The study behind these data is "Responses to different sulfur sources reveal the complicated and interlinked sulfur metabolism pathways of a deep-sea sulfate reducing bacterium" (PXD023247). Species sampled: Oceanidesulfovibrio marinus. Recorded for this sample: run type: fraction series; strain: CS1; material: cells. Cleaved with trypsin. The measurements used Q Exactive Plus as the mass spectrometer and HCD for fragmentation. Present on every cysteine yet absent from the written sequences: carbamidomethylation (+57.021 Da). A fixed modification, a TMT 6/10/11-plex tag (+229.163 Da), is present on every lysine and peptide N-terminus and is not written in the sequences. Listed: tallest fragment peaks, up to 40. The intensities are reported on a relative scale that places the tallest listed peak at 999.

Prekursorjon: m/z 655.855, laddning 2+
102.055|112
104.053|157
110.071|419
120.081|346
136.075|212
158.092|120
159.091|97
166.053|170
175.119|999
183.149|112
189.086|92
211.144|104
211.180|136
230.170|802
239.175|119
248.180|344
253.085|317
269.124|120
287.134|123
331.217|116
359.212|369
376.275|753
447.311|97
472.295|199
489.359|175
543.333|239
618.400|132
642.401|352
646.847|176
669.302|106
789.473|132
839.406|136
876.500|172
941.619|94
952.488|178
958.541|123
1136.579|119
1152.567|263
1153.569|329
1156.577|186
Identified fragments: 175.119 is y1 +R; 669.302 is y5; 839.406 is y7 +AV; 952.488 is y8 +L; 359.212 is b1 +E; 472.295 is b2 +L; 543.333 is b3 +A; 642.401 is b4 +V; 789.473 is b5 +F; 876.500 is b6 +S; 1136.579 is b8 +ME; 158.092 is y1-17; 287.134 is y2-17; 331.217 is a1; 646.847 is precursor-18^2; 102.055 is E immonium; 104.053 is M immonium; 120.081 is F immonium; 230.170 is tag ion
Leading candidate: ELAVFSMER (99%)
Molecular formula: C55[13C]4H96N13[15N]O17S | Intensity explained: 53% | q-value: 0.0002 | From protein: DNA repair protein RadA (radA, A0A6P1ZJL0) | Protein positions: 269-277 | Protein's organism: Oceanidesulfovibrio marinus | Measured neutral mass: 1309.695 Da